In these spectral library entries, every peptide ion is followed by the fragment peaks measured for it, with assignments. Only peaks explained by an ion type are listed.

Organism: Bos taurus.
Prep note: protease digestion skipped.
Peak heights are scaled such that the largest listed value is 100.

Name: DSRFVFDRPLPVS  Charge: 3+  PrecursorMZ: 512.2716
106.0496 / 5 y1
120.0804 / 2 imm(F)
867.3964 / 3 b7
1023.4962 / 7 b8
1120.5408 / 3 b9
1205.6381 / 24 a10
1233.6326 / 100 b10
1314.7268 / 5 y11-H2O
1330.6846 / 4 b11
1401.7577 / 45 y12-H2O
1429.7531 / 27 b12
How sure: very strong

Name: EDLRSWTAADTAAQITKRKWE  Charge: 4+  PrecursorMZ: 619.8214
102.0547 / 1 a1
115.0864 / 2 internal AA-CO
143.0813 / 1 internal AA
145.0969 / 1 internal TA-CO
159.0910 / 3 imm(W)
173.0916 / 2 internal TA
217.0813 / 2 a2
227.0661 / 1 b2-H2O
245.0759 / 1 b2
258.1081 / 1 internal AAD
274.1180 / 1 internal SW
359.1555 / 1 internal TAAD
496.2514 / 2 b4-H2O
506.6063 / 1 y13 3+
530.2857 / 2 y14 3+
583.2799 / 2 b5-H2O
769.3583 / 11 b6-H2O
847.4756 / 4 y6
870.4089 / 18 b7-H2O
888.4181 / 13 b7
941.4468 / 12 b8-H2O
959.4547 / 11 b8
960.5623 / 2 y7
1088.6143 / 2 y8
1230.6906 / 20 y10
1331.7394 / 39 y11
1428.7598 / 7 y12-H2O
1446.7659 / 99 y12
1499.7904 / 16 y13-H2O
1517.8076 / 100 y13
1570.8317 / 8 y14-H2O
1588.8409 / 75 y14
1689.8878 / 26 y15
2232.1760 / 18 y19
2311.1743 / 15 b20-H2O
2329.1875 / 14 b20
2347.2095 / 11 y20
How sure: very strong

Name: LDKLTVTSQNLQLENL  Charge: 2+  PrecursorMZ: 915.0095
215.1385 / 8 internal LT
226.0822 / 12 internal EN-H2O
228.1334 / 14 y2-H2O
229.1176 / 29 b2
242.1493 / 11 internal LQ
243.1333 / 15 internal LE
244.0920 / 13 internal EN
246.1439 / 71 y2
357.1755 / 44 y3-H2O
357.2127 / 14 b3
358.1584 / 19 y3-NH3
371.1920 / 10 internal QLE
375.1859 / 24 y3
452.2851 / 8 b4-H2O
470.2971 / 26 b4
488.2717 / 30 y4
543.3492 / 8 a5
553.3333 / 10 b5-H2O
571.3442 / 37 b5
598.3226 / 15 y5-H2O
616.3238 / 24 y5
642.4186 / 9 a6
652.4014 / 34 b6-H2O
670.4117 / 70 b6
753.4493 / 16 b7-H2O
771.4598 / 43 b7
849.4524 / 13 b15 2+
858.4911 / 15 b8
968.5400 / 12 b9-H2O
986.5478 / 32 b9
1041.5154 / 8 y9-NH3
1058.5437 / 7 y9
1100.5857 / 38 b10
1142.5658 / 15 y10-NH3
1159.5885 / 30 y10
1195.6598 / 9 b11-H2O
1196.6572 / 24 b11-NH3
1213.6741 / 87 b11
1323.7220 / 11 b12-H2O
1324.7130 / 27 b12-NH3
1341.7328 / 100 b12
1437.8042 / 16 b13-NH3
1454.8120 / 86 b13
1566.8400 / 10 b14-NH3
1583.8656 / 55 b14
1584.8591 / 58 b14 isotope
1680.8865 / 18 b15-NH3
1698.8914 / 62 y15-NH3
How sure: very strong

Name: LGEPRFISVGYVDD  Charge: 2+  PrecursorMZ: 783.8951
102.0547 / 1 imm(E)
120.0804 / 3 imm(F)
134.0446 / 1 y1
136.0754 / 25 imm(Y)
171.1123 / 3 b2
187.1072 / 3 internal SV
193.0964 / 3 internal GY-CO
215.1023 / 10 internal VD
221.0914 / 7 internal GY
231.0600 / 2 y2-H2O
235.1432 / 3 internal YV-CO
249.0708 / 15 y2
263.1375 / 2 internal YV
300.1548 / 3 b3
320.1594 / 7 internal VGY
330.1274 / 2 y3-H2O
348.1387 / 9 y3
378.1639 / 2 internal YVD
407.1906 / 2 internal SVGY
435.1845 / 3 internal GYVD
511.2032 / 3 y4
717.3677 / 3 b13 2+
754.3223 / 2 y7
813.4586 / 16 b7
900.4909 / 11 b8
971.5664 / 7 a9
999.5576 / 35 b9
1056.5811 / 85 b10
1191.6515 / 32 a11
1219.6428 / 100 b11
1267.6331 / 8 y11
1290.7198 / 6 a12
1318.7117 / 22 b12
How sure: very strong